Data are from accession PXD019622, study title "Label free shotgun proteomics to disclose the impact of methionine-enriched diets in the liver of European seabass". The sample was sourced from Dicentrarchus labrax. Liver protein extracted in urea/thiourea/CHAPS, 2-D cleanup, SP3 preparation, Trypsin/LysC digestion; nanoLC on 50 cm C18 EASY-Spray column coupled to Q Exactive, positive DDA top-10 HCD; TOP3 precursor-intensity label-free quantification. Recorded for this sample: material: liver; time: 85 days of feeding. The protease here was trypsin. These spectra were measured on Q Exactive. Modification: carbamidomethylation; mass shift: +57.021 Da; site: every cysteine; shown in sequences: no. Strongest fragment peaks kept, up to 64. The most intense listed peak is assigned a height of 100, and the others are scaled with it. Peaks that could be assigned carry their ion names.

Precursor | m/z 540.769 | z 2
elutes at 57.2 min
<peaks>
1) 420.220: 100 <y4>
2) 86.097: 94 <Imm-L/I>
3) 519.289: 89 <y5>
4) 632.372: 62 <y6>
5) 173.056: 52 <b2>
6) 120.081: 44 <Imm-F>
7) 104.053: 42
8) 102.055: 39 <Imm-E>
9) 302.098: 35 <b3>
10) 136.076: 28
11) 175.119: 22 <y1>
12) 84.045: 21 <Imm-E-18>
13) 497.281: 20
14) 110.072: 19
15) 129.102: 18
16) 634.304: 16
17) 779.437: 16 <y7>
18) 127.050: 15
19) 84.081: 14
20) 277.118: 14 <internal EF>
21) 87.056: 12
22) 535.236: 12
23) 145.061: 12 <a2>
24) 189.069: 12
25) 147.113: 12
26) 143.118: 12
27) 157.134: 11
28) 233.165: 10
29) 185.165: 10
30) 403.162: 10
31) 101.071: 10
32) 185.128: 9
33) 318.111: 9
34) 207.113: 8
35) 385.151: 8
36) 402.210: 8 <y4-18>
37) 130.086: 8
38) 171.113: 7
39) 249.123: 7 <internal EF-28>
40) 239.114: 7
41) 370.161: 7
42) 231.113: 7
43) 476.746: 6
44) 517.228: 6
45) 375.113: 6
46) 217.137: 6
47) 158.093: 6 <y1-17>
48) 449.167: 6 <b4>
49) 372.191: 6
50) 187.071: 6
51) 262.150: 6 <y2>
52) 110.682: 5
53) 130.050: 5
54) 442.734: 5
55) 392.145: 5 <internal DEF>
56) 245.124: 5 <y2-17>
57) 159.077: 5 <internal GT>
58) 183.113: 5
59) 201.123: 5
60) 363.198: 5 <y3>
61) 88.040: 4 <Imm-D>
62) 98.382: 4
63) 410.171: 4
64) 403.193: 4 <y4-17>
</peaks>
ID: GDEFLVGTSR
Reliability: high
Mods: none
Chemical formula: C46H73N13O17
Monoisotopic mass: 1079.5247 Da
Explained intensity: 61%
Cleavages seen: 8 of 9
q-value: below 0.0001
Protein: Echinoderm microtubule-associated protein-like 4 (LOC127361214, A0A8P4GBP2)
Position in protein: 585-594
Neutral mass: 1079.523 Da
Residues the ladder does not order: G1-D2